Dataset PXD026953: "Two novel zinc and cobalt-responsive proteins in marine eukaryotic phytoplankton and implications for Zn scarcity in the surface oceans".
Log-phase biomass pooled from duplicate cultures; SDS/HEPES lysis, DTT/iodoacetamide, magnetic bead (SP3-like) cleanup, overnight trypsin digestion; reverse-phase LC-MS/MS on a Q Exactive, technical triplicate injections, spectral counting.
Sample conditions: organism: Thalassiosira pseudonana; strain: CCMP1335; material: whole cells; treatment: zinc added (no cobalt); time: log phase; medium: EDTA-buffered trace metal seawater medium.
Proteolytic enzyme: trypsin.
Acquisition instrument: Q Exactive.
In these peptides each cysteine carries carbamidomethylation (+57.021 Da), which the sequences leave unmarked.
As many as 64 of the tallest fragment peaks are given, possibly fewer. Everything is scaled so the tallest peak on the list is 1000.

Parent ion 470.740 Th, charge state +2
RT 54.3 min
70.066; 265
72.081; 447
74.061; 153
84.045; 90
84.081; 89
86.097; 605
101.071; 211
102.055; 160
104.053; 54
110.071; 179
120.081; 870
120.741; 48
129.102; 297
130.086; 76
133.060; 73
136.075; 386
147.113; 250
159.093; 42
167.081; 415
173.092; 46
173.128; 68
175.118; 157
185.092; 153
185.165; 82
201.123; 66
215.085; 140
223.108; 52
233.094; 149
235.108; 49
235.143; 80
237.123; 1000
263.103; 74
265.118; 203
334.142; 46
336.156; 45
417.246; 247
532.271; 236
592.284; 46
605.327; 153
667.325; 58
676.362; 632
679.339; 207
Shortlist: {"TYASTLER": "strong"}
Mods: none
Calculated mass: 939.4662 Da
Matched intensity: 45%
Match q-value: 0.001
Order taken from the database: T1-Y2, S4-T5, L6-E7
Peak identities:
a(1) 74.061
immonium E-H2O 84.045
immonium L/I 86.097
immonium E 102.055
immonium Y 136.075
y(1) 175.118
YA internal 235.108
a(2) 237.123
b(2) 265.118
b(3) 336.156
y(3) 417.246
y(5) 605.327
y(6) 676.362